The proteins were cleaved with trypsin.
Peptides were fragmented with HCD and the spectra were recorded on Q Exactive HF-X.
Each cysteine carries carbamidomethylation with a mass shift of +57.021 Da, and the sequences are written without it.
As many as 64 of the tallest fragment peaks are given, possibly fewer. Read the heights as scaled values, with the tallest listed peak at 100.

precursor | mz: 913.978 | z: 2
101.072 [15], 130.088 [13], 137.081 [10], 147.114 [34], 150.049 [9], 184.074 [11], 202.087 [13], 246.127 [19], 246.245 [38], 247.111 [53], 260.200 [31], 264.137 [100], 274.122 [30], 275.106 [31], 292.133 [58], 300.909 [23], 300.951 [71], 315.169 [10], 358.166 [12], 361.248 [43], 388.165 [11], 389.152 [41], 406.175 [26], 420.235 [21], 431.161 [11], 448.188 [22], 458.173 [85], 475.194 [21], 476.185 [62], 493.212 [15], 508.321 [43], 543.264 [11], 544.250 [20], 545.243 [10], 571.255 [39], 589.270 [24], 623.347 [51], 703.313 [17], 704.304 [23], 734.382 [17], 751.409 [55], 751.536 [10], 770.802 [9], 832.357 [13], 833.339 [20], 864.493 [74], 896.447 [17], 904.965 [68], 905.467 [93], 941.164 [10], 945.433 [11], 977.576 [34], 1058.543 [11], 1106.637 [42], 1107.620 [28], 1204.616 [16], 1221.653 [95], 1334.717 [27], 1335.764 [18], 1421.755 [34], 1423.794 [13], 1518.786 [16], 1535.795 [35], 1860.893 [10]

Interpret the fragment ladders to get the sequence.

The precursor's neutral mass is 1825.941 Da, given m/z 913.978 and charge 2+.

Start at 19.018 (water plus a proton) and follow the y series from the C-terminus:
y1 147.114: +128.096 = K
y2 260.200: +113.086 = L/I
y3 361.248: +101.048 = T
y4 508.321: +147.073 = F
y5 623.347: +115.026 = D
y6 751.409: +128.062 = Q
y7 864.493: +113.084 = L/I
y8 977.576: +113.083 = L/I
y9 1106.637: +129.061 = E
y10 1221.653: +115.016 = D
y11 1334.717: +113.064 = L/I
y12 1421.755: +87.038 = S
y13 1535.795: +114.040 = N
How far from the last y ion to MH+? 291.15 = a gap, perhaps K + Y

b series from the N-terminal end, starting value H+ (1.007):
b2 292.133: +291.126 = a gap, perhaps Q + Y
b3 406.175: +114.042 = N
b4 493.212: +87.037 = S

From these steps alone: {291.126}NSLDELLQDFTLK. Each L may be isoleucine.

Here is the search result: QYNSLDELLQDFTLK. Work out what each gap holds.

291.126 Da is QY, whose residues add up to 291.122.
Its calculated mass is 1825.910 Da, and the precursor gives 1825.941.

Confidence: 99%
Explained peaks: y1 +K at 147.114, y2 +L at 260.200, y3 +T at 361.248, y4 +F at 508.321, y5 +D at 623.347, y6 +Q at 751.409, y7 +L at 864.493, y8 +L at 977.576, y9 +E at 1106.637, y10 +D at 1221.653, y11 +L at 1334.717, y12 +S at 1421.755, y13 +N at 1535.795, b2 +QY at 292.133, b3 +N at 406.175, b4 +S at 493.212, y1-NH3 at 130.088, y6-NH3 at 734.382, y10-NH3 at 1204.616, y13-NH3 at 1518.786, b2-H2O at 274.122, b2-NH3 at 275.106, b3-H2O at 388.165, b3-NH3 at 389.152, b4-H2O at 475.194, b4-NH3 at 476.185, b5-NH3 at 589.270, b6-H2O at 703.313, b6-NH3 at 704.304, b7-H2O at 832.357, b7-NH3 at 833.339, b8-H2O at 945.433, b9-H2O at 1058.543, a1 at 101.072, a2 at 264.137, parent-H2O++ at 904.965, parent-NH3++ at 905.467, internal NSL at 315.169, internal LDE at 358.166